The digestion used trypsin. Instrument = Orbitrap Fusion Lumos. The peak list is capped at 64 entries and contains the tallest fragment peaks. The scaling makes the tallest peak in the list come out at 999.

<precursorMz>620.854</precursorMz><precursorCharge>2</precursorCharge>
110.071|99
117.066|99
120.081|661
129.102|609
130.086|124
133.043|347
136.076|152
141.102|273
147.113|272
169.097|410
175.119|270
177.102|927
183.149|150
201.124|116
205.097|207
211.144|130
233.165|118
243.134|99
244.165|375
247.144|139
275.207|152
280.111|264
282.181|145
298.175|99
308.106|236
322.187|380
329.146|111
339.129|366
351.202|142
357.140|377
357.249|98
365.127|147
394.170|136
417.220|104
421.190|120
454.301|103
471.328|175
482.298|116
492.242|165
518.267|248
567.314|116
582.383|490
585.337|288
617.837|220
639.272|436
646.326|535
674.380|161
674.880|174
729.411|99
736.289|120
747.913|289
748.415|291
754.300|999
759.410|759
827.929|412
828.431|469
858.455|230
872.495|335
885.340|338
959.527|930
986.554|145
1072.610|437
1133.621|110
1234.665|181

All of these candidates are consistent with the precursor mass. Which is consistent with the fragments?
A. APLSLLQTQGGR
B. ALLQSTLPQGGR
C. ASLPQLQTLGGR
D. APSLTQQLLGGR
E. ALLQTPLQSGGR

A (APLSLLQTQGGR). Matched b and y fragment ions: 12 for A, 3 for B, 3 for C, 5 for D and 2 for E.

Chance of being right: 0.99
Annotation: y9+ = 959.53 | y7+ = 759.41 | y6+ = 646.33 | y10+ = 1072.61 | b2+ = 169.10 | y8+ = 872.50 | y11++ = 585.34 | a2+ = 141.10 | y1+ = 175.12 | y5+ = 518.27 | b3+ = 282.18 | b4-H2O+ = 351.20 | b5+ = 482.30 | y4+ = 417.22 | a5+ = 454.30 | internal-PLS = 298.18